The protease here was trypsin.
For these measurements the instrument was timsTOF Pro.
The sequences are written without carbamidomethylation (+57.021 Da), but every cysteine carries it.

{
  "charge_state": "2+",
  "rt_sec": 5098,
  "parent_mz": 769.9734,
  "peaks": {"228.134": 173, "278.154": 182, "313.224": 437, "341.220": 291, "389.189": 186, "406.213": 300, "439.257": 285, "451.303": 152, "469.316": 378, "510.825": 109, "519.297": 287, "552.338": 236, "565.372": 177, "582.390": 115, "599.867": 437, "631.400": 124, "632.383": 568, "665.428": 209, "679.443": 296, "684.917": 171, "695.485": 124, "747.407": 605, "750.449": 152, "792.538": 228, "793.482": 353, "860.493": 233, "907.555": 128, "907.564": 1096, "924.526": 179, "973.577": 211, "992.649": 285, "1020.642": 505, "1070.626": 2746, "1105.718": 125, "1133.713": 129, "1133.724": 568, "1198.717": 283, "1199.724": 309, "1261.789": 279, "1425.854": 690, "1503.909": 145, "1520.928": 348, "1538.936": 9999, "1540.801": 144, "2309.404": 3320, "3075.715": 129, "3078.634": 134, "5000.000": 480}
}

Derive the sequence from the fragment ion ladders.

Precursor record: m/z 769.9734 | charge 2+ | neutral mass 1537.932 Da.

y series, C-terminal end first, starting from the mass of water plus a proton (19.018):
y2 278.154: +259.136 = a gap consistent with K + M
y3 406.213: +128.059 = Q
y4 519.297: +113.084 = L/I
y5 632.383: +113.086 = L/I
y6 747.407: +115.024 = D
y7 860.493: +113.086 = L/I
y8 973.577: +113.084 = L/I
y9 1070.626: +97.049 = P
y10 1198.717: +128.091 = K
y? 1425.854: +227.137 = a gap consistent with A + R, or L/I + N, or Q + V
Between the last y ion and the whole peptide (MH+): 113.09 = L/I

The b ions, taken from the N-terminus, build up from a proton (1.007):
b? 228.134: +227.127 = a gap consistent with A + R, or L/I + N, or Q + V
b? 341.220: +113.086 = L/I
b? 469.316: +128.096 = K
b? 679.443: +210.127 = a gap consistent with L/I + P
b? 792.538: +113.095 = L/I
b? 907.564: +115.026 = D
b? 1020.642: +113.078 = L/I
b? 1133.724: +113.082 = L/I
b? 1261.789: +128.065 = Q
Beyond the last b ion, up to the whole peptide (MH+, less water): 259.14 = a gap consistent with K + M

From b 228.134, y 1425.854 and the neutral mass: 114.04 = tentatively N, or G + G

Sequence with mass gaps: L[114.04 Da]LKPLLDLLQ[259.136 Da]. L stands for leucine or isoleucine, which have the same mass.

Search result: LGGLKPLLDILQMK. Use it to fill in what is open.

GG accounts for the 114.04 gap (calc. 114.043).
MK accounts for the 259.136 gap (calc. 259.135).
Whole peptide: calculated 1537.927 Da, measured 1537.932.

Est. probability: 0.99
Interpreted peaks: b3 228.134, y2 278.154, a4 313.224, b4 341.220, y3-NH3 389.189, y3 406.213, internal-PLLD 439.257, b5-H2O 451.303, b5 469.316, b10++ 510.825, y4 519.297, internal-PLLDI 552.338, y10++ 599.867, b12++ 631.400, y5 632.383, internal-PLLDIL 665.428, b7 679.443, y12++ 684.917, y6 747.407, b8 792.538, y7 860.493, b9 907.564, y8 973.577, a10 992.649, b10 1020.642, y9 1070.626, b11 1133.724, y10 1198.717, y10 isotope 1199.724, b12 1261.789, y13 1425.854, prec 1538.936